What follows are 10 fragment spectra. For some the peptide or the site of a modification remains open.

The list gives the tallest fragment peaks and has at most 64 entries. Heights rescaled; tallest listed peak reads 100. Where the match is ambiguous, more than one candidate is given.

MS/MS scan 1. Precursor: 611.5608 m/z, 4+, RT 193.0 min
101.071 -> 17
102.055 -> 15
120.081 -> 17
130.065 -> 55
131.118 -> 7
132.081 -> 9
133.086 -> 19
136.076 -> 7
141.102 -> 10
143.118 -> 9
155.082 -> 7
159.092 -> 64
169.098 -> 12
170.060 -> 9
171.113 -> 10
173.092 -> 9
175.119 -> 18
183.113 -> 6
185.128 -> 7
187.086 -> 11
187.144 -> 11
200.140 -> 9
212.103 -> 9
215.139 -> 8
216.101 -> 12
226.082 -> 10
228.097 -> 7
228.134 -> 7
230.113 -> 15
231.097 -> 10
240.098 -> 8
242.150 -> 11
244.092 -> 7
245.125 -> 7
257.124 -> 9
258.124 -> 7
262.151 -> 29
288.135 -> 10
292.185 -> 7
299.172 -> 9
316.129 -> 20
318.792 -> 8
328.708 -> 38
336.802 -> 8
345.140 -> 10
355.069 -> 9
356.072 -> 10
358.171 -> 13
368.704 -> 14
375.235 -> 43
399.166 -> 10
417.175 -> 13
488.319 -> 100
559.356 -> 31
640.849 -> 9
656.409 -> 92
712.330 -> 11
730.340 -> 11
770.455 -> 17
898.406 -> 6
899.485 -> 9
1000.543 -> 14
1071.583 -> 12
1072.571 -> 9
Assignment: WETIEAWTQQVATENPALISR (confident)
Neutral mass: 2442.214 Da
Fragment ions: 101.071 (imm Q) | 102.055 (imm E) | 141.102 (internal PA-CO) | 143.118 (internal VA-CO) | 155.082 (internal AT-H2O) | 159.092 (imm W) | 169.098 (internal PA) | 171.113 (internal VA) | 173.092 (internal AT) | 175.119 (y1+) | 185.128 (internal AL) | 187.144 (internal TI-CO) | 200.140 (internal QV-CO) | 212.103 (internal NP) | 215.139 (internal TI) | 226.082 (internal EN-H2O) | 228.134 (internal QV) | 230.113 (internal TQ) | 231.097 (internal ET) | 244.092 (internal EN) | 245.125 (y2-NH3+) | 257.124 (internal QQ) | 258.124 (internal AW) | 262.151 (y2+) | 288.135 (a2+) | 299.172 (internal QVA) | 316.129 (b2+) | 328.708 (y6++) | 345.140 (internal TEN) | 358.171 (internal TQQ) | 375.235 (y3+) | 399.166 (b3-H2O+) | 417.175 (b3+) | 488.319 (y4+) | 559.356 (y5+) | 640.849 (y12-H2O++) | 656.409 (y6+) | 712.330 (b6-H2O+) | 730.340 (b6+) | 770.455 (y7+) | 898.406 (b7-H2O+) | 899.485 (y8+) | 1000.543 (y9+) | 1071.583 (y10+)

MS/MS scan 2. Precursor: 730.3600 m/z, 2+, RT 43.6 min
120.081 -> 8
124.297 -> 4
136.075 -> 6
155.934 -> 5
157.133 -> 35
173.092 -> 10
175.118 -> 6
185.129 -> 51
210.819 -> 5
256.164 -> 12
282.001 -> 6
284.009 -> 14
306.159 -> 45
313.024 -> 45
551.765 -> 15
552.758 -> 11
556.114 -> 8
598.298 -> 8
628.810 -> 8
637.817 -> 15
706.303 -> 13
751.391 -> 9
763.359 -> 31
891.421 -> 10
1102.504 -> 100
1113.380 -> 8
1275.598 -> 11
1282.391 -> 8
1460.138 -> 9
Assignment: AIATPNQGVWDMR at M+1 (fairly confident)
Neutral mass: 1458.705 Da (M+1 peak)
Fragment ions: 157.133 (a2+) | 173.092 (internal AT) | 175.118 (y1+) | 185.129 (b2+) | 256.164 (b3+) | 306.159 (y2+) | 551.765 (y9++) | 763.359 (y6+) | 891.421 (y7+) | 1102.504 (y9+)

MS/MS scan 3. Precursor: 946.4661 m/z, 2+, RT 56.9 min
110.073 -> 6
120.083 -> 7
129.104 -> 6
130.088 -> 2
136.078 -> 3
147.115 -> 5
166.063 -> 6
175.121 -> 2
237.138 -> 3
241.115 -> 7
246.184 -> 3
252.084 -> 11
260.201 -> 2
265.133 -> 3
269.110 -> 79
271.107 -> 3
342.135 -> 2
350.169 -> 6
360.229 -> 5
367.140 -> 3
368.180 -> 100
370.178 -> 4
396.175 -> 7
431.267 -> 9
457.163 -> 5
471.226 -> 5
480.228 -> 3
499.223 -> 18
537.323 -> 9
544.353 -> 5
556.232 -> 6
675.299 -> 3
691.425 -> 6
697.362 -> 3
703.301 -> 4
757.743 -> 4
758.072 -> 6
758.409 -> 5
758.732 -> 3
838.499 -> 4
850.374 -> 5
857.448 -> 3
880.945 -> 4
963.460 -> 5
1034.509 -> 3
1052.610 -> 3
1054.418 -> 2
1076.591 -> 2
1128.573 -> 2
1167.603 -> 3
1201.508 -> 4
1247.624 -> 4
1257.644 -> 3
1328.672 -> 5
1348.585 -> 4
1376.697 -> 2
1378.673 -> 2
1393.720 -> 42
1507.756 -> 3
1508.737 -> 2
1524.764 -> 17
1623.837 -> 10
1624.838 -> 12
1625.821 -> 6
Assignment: MHVMPEDDVFFIANVK (confident)
Neutral mass: 1890.918 Da
Fragment ions: 110.073 (imm H) | 120.083 (imm F) | 129.104 (y1-H2O+) | 130.088 (y1-NH3+) | 147.115 (y1+) | 237.138 (internal HV) | 241.115 (a2+) | 246.184 (y2+) | 269.110 (b2+) | 342.135 (internal PED) | 350.169 (b3-H2O+) | 360.229 (y3+) | 368.180 (b3+) | 431.267 (y4+) | 457.163 (internal PEDD) | 471.226 (a4+) | 499.223 (b4+) | 544.353 (y5+) | 556.232 (internal PEDDV) | 691.425 (y6+) | 697.362 (y12++) | 703.301 (internal PEDDVF) | 838.499 (y7+) | 880.945 (y15++) | 1201.508 (b10+) | 1348.585 (b11+) | 1376.697 (y12-NH3+) | 1393.720 (y12+) | 1524.764 (y13+) | 1623.837 (y14+) | 1624.838 (y14+ M+1)

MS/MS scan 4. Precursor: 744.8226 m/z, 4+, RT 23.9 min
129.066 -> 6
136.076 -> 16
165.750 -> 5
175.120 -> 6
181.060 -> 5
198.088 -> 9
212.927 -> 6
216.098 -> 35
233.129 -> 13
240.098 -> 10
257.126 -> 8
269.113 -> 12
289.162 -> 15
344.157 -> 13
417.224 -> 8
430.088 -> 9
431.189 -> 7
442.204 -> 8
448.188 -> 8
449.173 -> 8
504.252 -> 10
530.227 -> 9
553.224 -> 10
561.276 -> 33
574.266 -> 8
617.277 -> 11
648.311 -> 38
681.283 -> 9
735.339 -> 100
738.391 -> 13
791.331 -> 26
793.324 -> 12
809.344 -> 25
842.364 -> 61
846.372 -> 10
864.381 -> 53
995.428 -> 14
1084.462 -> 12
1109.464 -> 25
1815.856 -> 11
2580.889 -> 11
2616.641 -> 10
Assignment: QSSYSQQPYNNQGQQQNMESSGSQGGR at M+1 (fairly confident)
Neutral mass: 2975.261 Da (M+1 peak)
Fragment ions: 136.076 (imm Y) | 175.120 (y1+) | 198.088 (b2-H2O+) | 216.098 (b2+) | 257.126 (internal QQ) | 289.162 (y3+) | 344.157 (internal SQQ) | 417.224 (y4+) | 442.204 (internal QGQQ) | 448.188 (b4-H2O+) | 449.173 (b4-NH3+) | 504.252 (y5+) | 553.224 (b5+) | 561.276 (y6+) | 648.311 (y7+) | 681.283 (b6+) | 735.339 (y8+) | 791.331 (b7-H2O+) | 809.344 (b7+) | 846.372 (y9-H2O+) | 864.381 (y9+) | 995.428 (y10+) | 1109.464 (y11+)

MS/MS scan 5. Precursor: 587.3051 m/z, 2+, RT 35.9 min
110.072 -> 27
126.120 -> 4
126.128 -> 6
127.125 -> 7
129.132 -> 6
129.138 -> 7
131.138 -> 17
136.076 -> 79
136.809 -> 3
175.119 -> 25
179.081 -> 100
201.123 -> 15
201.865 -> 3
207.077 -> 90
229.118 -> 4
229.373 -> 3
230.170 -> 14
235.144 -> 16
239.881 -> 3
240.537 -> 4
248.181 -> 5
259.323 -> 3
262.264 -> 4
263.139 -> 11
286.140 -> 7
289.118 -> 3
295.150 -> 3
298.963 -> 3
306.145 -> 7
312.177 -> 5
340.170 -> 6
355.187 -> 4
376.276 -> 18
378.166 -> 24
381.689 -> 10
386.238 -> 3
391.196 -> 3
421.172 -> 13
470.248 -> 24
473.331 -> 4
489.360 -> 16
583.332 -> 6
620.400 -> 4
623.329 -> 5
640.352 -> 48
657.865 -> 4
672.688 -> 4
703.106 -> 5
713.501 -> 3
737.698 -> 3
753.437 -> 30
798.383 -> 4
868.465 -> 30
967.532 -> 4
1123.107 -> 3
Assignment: [Carbamyl]-YVDLGLGTHR (confident)
Neutral mass: 1172.596 Da
Fragment ions: 110.072 (imm H) | 136.076 (imm Y) | 175.119 (y1+) | 179.081 (a1+) | 201.123 (internal DL-CO) | 207.077 (b1+) | 229.118 (internal DL) | 286.140 (internal DLG) | 295.150 (y2-NH3+) | 306.145 (b2+) | 312.177 (y2+) | 421.172 (b3+) | 470.248 (y4+) | 583.332 (y5+) | 623.329 (y6-NH3+) | 640.352 (y6+) | 753.437 (y7+) | 868.465 (y8+) | 967.532 (y9+)

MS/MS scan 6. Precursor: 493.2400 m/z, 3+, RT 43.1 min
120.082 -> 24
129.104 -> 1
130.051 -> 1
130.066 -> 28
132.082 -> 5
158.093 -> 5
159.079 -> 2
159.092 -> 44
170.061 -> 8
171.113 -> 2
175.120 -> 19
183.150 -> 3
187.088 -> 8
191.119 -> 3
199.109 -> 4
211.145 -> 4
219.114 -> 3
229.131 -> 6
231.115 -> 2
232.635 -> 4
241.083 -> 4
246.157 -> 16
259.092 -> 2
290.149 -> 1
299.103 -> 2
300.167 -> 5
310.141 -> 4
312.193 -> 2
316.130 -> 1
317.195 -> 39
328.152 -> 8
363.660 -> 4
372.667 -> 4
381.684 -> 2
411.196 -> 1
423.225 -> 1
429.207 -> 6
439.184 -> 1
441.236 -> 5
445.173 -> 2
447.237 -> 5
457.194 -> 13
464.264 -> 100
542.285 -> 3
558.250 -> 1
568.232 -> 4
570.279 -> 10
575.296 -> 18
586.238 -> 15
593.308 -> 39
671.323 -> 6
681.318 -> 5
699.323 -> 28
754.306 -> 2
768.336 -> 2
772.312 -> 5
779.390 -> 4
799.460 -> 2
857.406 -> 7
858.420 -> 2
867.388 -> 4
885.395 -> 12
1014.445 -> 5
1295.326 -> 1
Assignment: LPTEEEWEFAAR (confident)
Neutral mass: 1476.698 Da
Fragment ions: 120.082 (imm F) | 158.093 (y1-NH3+) | 159.092 (imm W) | 171.113 (internal PT-CO) | 175.120 (y1+) | 183.150 (a2+) | 191.119 (internal FA-CO) | 199.109 (internal PT) | 211.145 (b2+) | 219.114 (internal FA) | 229.131 (y2-NH3+) | 232.635 (y4++) | 241.083 (internal EE-H2O) | 246.157 (y2+) | 259.092 (internal EE) | 290.149 (internal FAA) | 300.167 (y3-NH3+) | 310.141 (internal PTE-H2O) | 312.193 (b3+) | 316.130 (internal EW) | 317.195 (y3+) | 328.152 (internal PTE) | 381.684 (y6-NH3++) | 423.225 (b4-H2O+) | 441.236 (b4+) | 445.173 (internal EEW) | 447.237 (y4-NH3+) | 457.194 (internal PTEE) | 464.264 (y4+) | 542.285 (a5+) | 570.279 (b5+) | 575.296 (y5-H2O+) | 586.238 (internal PTEEE) | 593.308 (y5+) | 671.323 (a6+) | 681.318 (b6-H2O+) | 699.323 (b6+) | 779.390 (y6+) | 857.406 (a7+) | 867.388 (b7-H2O+) | 885.395 (b7+) | 1014.445 (b8+)

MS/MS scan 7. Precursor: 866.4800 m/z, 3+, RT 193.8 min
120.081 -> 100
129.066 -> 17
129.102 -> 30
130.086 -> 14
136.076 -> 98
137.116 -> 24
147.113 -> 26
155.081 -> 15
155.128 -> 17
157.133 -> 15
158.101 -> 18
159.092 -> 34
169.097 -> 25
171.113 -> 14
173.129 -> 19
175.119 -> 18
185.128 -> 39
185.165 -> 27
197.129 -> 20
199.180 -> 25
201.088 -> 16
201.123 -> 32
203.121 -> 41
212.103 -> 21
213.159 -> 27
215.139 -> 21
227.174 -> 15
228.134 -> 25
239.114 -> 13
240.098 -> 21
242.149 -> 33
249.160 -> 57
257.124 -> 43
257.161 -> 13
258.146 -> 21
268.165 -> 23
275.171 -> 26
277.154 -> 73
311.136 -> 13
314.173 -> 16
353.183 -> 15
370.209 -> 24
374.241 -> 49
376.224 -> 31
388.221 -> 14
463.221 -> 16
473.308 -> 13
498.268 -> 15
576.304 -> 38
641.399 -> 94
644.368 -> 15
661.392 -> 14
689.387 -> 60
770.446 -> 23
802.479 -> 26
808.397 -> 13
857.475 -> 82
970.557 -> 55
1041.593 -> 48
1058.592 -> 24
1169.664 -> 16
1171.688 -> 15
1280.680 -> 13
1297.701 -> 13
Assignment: IYVAELIQQLQQQALSEPAVVQK at M+1 (tentative); or IYVAELIQQLQ[Deamidated]QQALSEPAVVQK (doubtful)
Deamidation and a 13C precursor both add about 1 Da.
Neutral mass: 2596.418 Da (M+1 peak)
Fragment ions (top candidate): 129.102 (y1-H2O+) | 130.086 (y1-NH3+) | 136.076 (imm Y) | 147.113 (y1+) | 157.133 (internal AL-CO) | 169.097 (internal PA) | 171.113 (internal VA) | 173.129 (internal LS-CO) | 185.128 (internal AL) | 199.180 (internal LI-CO) | 201.088 (internal AE) | 201.123 (internal LS) | 227.174 (internal LI) | 228.134 (internal VQ) | 242.149 (internal IQ) | 249.160 (a2+) | 257.124 (internal QQ) | 257.161 (y2-H2O+) | 258.146 (y2-NH3+) | 268.165 (internal PAV) | 275.171 (y2+) | 277.154 (b2+) | 314.173 (internal AEL) | 370.209 (internal IQQ) | 374.241 (y3+) | 376.224 (b3+) | 463.221 (internal YVAE) | 473.308 (y4+) | 498.268 (internal QQLQ) | 576.304 (b5+) | 641.399 (y6+) | 661.392 (a6+) | 689.387 (b6+) | 770.446 (y7+) | 802.479 (b7+) | 857.475 (y8+) | 970.557 (y9+) | 1041.593 (y10+) | 1058.592 (b9+) | 1169.664 (y11+) | 1171.688 (b10+) | 1280.680 (y12-NH3+) | 1297.701 (y12+)

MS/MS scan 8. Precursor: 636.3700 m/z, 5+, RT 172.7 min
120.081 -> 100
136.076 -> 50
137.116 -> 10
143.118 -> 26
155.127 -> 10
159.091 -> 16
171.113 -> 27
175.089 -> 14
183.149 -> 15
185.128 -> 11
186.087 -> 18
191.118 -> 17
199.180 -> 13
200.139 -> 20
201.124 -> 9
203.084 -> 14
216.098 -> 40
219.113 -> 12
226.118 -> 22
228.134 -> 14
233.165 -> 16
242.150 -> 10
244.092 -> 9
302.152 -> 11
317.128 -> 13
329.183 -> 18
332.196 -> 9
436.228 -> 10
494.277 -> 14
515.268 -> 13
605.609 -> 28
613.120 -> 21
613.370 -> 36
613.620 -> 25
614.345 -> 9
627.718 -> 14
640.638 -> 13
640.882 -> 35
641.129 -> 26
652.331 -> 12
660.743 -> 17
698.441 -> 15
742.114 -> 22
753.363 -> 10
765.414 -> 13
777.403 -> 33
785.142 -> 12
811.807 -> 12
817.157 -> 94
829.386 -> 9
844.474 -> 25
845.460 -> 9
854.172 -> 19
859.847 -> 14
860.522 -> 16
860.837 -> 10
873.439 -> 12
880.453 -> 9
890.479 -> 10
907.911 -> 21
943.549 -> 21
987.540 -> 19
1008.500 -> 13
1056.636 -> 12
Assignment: VAMANIQPQMLVAGATSIARRANRILLVAK at M+1 (leaning); or VAMAN[Deamidated]IQPQMLVAGATSIARRANRILLVAK (doubtful); or VAMANIQPQMLVAGATSIARRAN[Deamidated]RILLVAK (doubtful)
Neutral mass: 3176.814 Da (M+1 peak)
Fragment ions (top candidate): 143.118 (a2+) | 171.113 (b2+) | 200.139 (y2-H2O+) | 201.124 (y2-NH3+) | 228.134 (internal VAG) | 302.152 (b3+) | 317.128 (internal MAN) | 627.718 (y18+++) | 660.743 (y19+++) | 698.441 (y20+++) | 742.114 (y21+++) | 817.157 (y23+++) | 859.847 (y24+++)

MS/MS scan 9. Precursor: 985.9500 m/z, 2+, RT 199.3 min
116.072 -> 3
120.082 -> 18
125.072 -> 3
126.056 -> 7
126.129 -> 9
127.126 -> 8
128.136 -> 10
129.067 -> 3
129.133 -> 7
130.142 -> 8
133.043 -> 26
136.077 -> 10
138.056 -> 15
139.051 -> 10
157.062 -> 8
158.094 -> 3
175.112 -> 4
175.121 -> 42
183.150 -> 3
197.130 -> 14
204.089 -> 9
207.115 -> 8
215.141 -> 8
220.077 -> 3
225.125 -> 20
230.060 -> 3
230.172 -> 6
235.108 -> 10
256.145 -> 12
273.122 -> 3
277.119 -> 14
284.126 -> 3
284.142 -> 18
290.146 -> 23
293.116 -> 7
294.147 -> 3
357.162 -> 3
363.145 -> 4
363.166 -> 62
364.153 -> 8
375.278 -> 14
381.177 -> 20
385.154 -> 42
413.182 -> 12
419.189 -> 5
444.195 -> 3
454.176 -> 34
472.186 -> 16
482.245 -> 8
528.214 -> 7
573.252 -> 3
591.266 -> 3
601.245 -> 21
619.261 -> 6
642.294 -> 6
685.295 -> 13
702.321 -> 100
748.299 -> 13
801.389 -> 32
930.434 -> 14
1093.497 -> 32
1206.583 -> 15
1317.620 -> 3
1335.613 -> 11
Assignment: QLC[Carbamidomethyl]SFEIYEVPWEDR (leaning); or QLC[Carbamidomethyl]SFQ[Deamidated]IYEVPWEDR (doubtful)
Neutral mass: 1969.885 Da
Fragment ions (top candidate): 120.082 (imm F) | 133.043 (imm C(cam)) | 136.077 (imm Y) | 158.094 (y1-NH3+) | 175.121 (y1+) | 197.130 (internal VP) | 207.115 (internal SF-CO) | 225.125 (b2-NH3+) | 235.108 (internal SF) | 256.145 (internal PW-CO) | 273.122 (y2-NH3+) | 277.119 (internal FE) | 284.142 (internal PW) | 290.146 (y2+) | 293.116 (internal YE) | 364.153 (internal SFE) | 385.154 (b3-NH3+) | 413.182 (internal PWE) | 419.189 (y3+) | 472.186 (b4-NH3+) | 619.261 (b5-NH3+) | 685.295 (y5-NH3+) | 702.321 (y5+) | 748.299 (b6-NH3+) | 801.389 (y6+) | 930.434 (y7+) | 1093.497 (y8+) | 1206.583 (y9+) | 1317.620 (y10-H2O+) | 1335.613 (y10+)

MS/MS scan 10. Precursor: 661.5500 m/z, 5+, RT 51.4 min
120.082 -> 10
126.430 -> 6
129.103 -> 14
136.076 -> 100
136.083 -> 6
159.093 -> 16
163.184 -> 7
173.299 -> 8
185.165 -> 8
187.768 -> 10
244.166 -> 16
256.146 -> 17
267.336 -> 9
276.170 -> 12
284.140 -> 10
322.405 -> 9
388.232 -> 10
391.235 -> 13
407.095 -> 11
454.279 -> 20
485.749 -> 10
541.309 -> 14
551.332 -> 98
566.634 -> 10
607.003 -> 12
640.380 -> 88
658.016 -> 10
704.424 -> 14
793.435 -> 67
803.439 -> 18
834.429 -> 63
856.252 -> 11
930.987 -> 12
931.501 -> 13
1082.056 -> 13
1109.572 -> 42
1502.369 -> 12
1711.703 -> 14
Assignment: GGLKGQVYPWGNWFQPNRTNLWQGKFPK (fairly confident)
Neutral mass: 3302.714 Da
Fragment ions: 120.082 (imm F) | 129.103 (y1-H2O+) | 136.076 (imm Y) | 159.093 (imm W) | 244.166 (y2+) | 256.146 (internal PW-CO) | 276.170 (internal KF) | 284.140 (internal PW) | 391.235 (y3+) | 541.309 (b6+) | 640.380 (b7+) | 793.435 (y13++) | 803.439 (b8+) | 834.429 (y20+++) | 930.987 (y15++) | 1109.572 (y18++)

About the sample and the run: The sample analysed here came from Homo sapiens. Protease used: trypsin. How were the ions fragmented? By HCD.